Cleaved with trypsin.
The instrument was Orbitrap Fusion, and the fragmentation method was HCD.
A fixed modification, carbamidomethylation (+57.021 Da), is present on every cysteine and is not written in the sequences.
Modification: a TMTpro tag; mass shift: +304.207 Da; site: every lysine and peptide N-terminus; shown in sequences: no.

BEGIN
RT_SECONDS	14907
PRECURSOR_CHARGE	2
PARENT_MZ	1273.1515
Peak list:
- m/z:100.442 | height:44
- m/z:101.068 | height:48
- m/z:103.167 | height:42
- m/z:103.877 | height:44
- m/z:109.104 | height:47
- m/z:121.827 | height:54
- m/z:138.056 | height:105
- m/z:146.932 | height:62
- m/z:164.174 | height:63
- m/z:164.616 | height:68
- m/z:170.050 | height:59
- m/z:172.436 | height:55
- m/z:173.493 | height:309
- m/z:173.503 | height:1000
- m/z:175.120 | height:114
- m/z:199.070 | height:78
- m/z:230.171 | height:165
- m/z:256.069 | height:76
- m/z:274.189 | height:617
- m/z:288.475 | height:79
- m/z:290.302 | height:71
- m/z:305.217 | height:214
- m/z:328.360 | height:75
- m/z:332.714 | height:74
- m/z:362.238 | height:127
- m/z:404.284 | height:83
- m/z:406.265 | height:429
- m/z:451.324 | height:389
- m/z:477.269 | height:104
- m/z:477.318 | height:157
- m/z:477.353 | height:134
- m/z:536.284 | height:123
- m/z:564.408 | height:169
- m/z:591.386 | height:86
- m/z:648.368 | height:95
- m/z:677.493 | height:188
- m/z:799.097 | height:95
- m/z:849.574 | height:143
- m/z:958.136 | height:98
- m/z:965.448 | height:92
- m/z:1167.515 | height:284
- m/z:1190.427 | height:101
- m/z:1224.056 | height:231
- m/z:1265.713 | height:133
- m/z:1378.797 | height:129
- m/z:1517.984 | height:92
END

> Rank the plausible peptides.
GTGQSDDSDIWDDTALIK
Probability: 99%

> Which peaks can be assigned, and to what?
305.217 = tag ion | 362.238 = b1 | 451.324 = y1 | 564.408 = y2 | 648.368 = b4 | 677.493 = y3 | 849.574 = y5 | 965.448 = b7 | 1167.515 = b9 | 1265.713 = y8 | 1378.797 = y9

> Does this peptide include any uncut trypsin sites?
Missed cleavages: none.

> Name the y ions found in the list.
y1, y2, y3, y5, y8 and y9.

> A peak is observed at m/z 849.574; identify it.
m/z 849.574 represents y5, namely the last 5 residues (TALIK), charge 1+.

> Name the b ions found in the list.
b1, b4, b7 and b9.